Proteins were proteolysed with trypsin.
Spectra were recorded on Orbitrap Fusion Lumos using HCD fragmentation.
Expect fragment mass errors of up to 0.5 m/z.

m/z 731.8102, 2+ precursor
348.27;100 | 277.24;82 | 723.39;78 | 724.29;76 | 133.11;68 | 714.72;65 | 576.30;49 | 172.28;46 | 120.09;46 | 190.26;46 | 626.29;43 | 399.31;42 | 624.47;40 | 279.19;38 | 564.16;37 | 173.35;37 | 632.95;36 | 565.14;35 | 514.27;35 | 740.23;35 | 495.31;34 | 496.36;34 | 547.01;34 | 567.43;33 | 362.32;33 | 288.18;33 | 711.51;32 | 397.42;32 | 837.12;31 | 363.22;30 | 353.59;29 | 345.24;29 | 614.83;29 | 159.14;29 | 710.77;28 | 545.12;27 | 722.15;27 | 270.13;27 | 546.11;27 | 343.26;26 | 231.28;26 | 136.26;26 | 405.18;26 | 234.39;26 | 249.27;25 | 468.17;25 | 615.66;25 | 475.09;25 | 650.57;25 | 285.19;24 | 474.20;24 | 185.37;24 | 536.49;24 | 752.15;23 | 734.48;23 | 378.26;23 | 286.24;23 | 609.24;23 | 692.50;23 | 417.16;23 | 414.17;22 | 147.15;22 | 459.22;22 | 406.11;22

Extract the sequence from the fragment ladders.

Neutral precursor mass: 1461.606 Da, from m/z 731.8102 at charge 2+.

y series, reading in from the C-terminus, initial value water plus a proton (19.018):
y1 133.11: +114.09 = N
y2 190.26: +57.15 = G
y3 277.24: +86.98 = S
y4 348.27: +71.03 = A
y5 495.31: +147.04 = F
y6 624.47: +129.16 = E
Intact peptide (MH+) less the final y ion: 838.14 = an unread stretch

The b ions, taken from the N-terminus, build up from a proton (1.007):
b? 288.18: +287.17 = possibly M + R, or T + W (order not shown)
b? 417.16: +128.98 = E
b? 564.16: +147.00 = F
b? 711.51: +147.35 = F

Across the two ladders, b 711.51 to the complement of y 624.47: 127.64 = K/Q

These steps get as far as <287.17>EFF(K/Q)EFASGN, leaving the gaps open.

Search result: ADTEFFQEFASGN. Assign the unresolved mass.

ADT weighs 287.112, for the gap of 287.17.
Whole peptide: calculated 1461.605 Da, measured 1461.606.

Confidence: almost certain, 99%
Ions assigned: 120.09 = Imm-F; 133.11 = y1; 159.14 = a2; 190.26 = y2; 270.13 = b3-H2O; 277.24 = y3; 288.18 = b3; 348.27 = y4; 399.31 = b4-H2O; 417.16 = b4; 495.31 = y5; 536.49 = a5; 564.16 = b5; 624.47 = y6; 711.51 = b6; 734.48 = y7-H2O